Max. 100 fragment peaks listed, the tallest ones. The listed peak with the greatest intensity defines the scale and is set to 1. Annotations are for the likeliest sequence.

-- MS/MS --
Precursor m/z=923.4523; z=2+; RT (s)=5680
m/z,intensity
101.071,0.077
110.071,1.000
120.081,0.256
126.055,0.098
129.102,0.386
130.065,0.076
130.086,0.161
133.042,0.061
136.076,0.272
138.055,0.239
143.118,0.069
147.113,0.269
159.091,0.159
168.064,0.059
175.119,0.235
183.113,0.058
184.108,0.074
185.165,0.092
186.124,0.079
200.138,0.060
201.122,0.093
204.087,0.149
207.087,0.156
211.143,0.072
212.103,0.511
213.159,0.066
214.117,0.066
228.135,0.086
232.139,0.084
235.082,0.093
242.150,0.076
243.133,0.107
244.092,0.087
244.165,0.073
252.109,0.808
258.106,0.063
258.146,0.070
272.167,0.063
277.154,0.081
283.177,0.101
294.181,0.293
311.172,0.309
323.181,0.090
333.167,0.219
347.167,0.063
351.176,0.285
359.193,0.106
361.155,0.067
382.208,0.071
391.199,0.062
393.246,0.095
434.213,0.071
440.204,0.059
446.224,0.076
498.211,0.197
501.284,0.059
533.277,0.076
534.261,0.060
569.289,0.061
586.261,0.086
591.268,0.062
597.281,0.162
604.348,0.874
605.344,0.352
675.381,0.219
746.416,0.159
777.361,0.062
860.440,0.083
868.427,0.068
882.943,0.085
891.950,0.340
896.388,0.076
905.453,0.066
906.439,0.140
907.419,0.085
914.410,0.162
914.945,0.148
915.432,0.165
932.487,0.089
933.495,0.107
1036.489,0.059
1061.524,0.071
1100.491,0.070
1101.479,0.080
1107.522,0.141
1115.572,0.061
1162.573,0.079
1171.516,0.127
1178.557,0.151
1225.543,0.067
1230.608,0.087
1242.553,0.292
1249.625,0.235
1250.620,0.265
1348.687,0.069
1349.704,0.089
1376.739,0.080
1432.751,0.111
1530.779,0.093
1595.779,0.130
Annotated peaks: {"y1 +K": 147.113, "y2 +F": 294.181, "y3 +V": 393.246, "y5 +PN": 604.348, "y6 +A": 675.381, "y7 +A": 746.416, "y8 +W": 932.487, "y9 +E": 1061.524, "y10 +T": 1162.573, "y11 +S": 1249.625, "y12 +V": 1348.687, "b2 +HN": 252.109, "b3 +V": 351.176, "b4 +M(ox)": 498.211, "b5 +V": 597.281, "b8 +STE": 914.410, "b9 +W": 1100.491, "b10 +A": 1171.516, "b10^2+": 586.261, "b11 +A": 1242.553, "y1-H2O": 129.102, "y1-NH3": 130.086, "y2-NH3": 277.154, "b2-NH3": 235.082, "b3-H2O": 333.167, "b4-CH4SO": 434.213, "b8-H2O": 896.388, "b9-CH4SO": 1036.489, "b10-CH4SO": 1107.522, "b11-CH4SO": 1178.557, "b11-NH3": 1225.543, "a3": 323.181, "a5": 569.289, "prec-NH3^2+": 914.945, "internal PN-CO": 184.108, "internal NV-CO": 186.124, "internal PN": 212.103, "internal NV": 214.117, "internal PNV": 311.172, "internal NVM(ox)": 361.155, "internal APNV": 382.208, "Imm-H": 110.071, "Imm-F": 120.081, "Imm-W": 159.091, "y11 isotope": 1250.620}
Peptide: HNVM(ox)VSTEWAAPNVFK
ID confidence: confident, 99%
Chemical formula: C83H124N22O24S | Error: +1.1 ppm | Matched intensity: 62% | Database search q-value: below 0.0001 | Measured neutral mass: 1844.890 Da | Order not shown by the fragments: H1-N2, P12-N13

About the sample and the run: Sample source (organism): Mus musculus. The sample: genotype: wild type; material: lung; extract: integral membrane fraction (carbonate-extracted); time: adult. Proteins were digested with trypsin.